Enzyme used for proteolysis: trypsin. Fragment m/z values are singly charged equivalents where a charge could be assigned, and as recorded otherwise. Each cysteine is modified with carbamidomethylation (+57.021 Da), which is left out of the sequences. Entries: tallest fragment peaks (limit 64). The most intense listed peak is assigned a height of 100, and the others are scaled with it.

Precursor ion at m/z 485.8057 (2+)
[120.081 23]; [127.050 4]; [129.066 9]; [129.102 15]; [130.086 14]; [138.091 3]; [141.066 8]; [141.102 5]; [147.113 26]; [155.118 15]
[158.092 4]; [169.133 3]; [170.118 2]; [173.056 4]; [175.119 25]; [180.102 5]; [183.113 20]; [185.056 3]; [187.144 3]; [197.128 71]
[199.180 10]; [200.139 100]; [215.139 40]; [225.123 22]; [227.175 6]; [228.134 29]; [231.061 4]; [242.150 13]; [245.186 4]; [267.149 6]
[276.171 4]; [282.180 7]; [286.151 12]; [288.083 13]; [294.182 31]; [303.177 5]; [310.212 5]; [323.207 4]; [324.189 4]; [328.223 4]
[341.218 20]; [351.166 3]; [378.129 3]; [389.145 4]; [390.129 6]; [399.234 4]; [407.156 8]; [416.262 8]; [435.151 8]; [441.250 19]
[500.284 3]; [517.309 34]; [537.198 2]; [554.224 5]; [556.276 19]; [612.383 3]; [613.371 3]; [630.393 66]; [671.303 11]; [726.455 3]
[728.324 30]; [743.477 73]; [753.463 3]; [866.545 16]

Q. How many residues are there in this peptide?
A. Residue count: 8.

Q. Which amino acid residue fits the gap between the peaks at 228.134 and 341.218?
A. Gap 113.084: leucine or isoleucine (L/I), residue mass 113.084.

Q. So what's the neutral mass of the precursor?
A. Neutral mass = 2 × (m/z − 1.00728) = 969.597 Da.

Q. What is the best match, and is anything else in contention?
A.
1. NLLLTLQR (99%)

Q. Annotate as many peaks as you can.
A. {"158.092": "y1-NH3", "175.119": "y1", "187.144": "int LT-CO", "197.128": "int LT-H2O", "199.180": "int LL-CO", "200.139": "a2", "215.139": "int LT", "227.175": "int LL", "228.134": "b2", "242.150": "int LQ", "286.151": "y2-NH3", "303.177": "y2", "310.212": "int LLT-H2O", "323.207": "b3-H2O", "324.189": "b3-NH3", "328.223": "int LLT", "341.218": "b3", "399.234": "y3-NH3", "416.262": "y3", "500.284": "y4-NH3", "517.309": "y4", "612.383": "y5-H2O", "613.371": "y5-NH3", "630.393": "y5", "726.455": "y6-NH3", "743.477": "y6"}

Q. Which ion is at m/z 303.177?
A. The ion y2 gives the peak at m/z 303.177; it corresponds to the last 2 residues (QR), charge 1+.

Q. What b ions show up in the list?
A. b2 and b3.